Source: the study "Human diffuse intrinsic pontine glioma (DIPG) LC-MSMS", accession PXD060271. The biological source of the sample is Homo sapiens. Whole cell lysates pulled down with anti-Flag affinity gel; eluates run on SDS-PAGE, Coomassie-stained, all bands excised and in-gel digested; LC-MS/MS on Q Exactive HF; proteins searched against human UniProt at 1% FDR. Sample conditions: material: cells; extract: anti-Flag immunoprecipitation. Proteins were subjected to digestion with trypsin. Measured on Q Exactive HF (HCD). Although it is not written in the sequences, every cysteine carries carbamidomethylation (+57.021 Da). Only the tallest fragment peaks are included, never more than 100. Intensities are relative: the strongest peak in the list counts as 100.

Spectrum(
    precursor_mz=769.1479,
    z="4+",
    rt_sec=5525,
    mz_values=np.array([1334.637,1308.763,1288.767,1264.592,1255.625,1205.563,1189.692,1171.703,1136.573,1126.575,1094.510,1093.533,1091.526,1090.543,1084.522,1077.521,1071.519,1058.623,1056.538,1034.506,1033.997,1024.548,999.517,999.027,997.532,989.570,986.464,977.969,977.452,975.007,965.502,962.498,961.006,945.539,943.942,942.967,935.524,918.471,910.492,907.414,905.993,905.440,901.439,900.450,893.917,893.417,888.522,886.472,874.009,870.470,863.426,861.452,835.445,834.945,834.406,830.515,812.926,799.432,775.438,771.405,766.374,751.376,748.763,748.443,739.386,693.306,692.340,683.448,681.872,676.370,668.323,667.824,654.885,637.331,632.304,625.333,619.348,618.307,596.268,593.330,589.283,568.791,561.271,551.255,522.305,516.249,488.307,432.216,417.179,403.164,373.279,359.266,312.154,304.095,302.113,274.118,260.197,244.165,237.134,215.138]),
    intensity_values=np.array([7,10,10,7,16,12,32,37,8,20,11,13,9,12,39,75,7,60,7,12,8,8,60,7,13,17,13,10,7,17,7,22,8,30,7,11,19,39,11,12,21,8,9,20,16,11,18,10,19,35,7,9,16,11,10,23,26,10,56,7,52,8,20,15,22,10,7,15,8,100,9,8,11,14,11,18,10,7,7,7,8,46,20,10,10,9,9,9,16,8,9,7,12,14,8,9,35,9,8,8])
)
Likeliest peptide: GITLHDEPVDWAAAGDHVSLTLVGMDIIK [0.99]
Calculated monoisotopic mass: 3072.5590 Da
Explained intensity: 49%
Cleavages seen: 21 of 28
Protein: HBS1-like protein (HBS1L, Q9Y450)
Position in protein: 533-561
Protein's organism: Homo sapiens
Peak annotations: 260.197: y2 +IK, 373.279: y3 +I, 488.307: y4 +D, 619.348: y5 +M, 676.370: y6 +G, 775.438: y7 +V, 888.522: y8 +L, 989.570: y9 +T, 1189.692: y11 +SL, 1288.767: y12 +V, 799.432: y15++ +GDH, 834.945: y16++ +A, 870.470: y17++ +A, 905.993: y18++ +A, 999.027: y19++ +W, 1056.538: y20++ +D, 522.305: b5, 637.331: b6 +D, 766.374: b7 +E, 863.426: b8 +P, 432.216: b8++, 962.498: b9 +V, 1077.521: b10 +D, 632.304: b11++ +W, 1334.637: b12 +A, 667.824: b12++, 893.417: b17++, 986.464: b19++ +VS, 1093.533: b21++ +LT, 977.452: b19-H2O++, 1033.997: b20-H2O++, 1084.522: b21-H2O++, 244.165: a3, 215.138: int. IT, 237.134: int. HV, 274.118: int. DW-CO, 302.113: int. DW, 304.095: int. GMD, 312.154: int. PVD, 403.164: int. VGMD, 417.179: int. GMDI, 668.323: b12++ 13C, 835.445: y16++ 13C, 893.917: b17++ 13C, 1034.506: b20-H2O++ 13C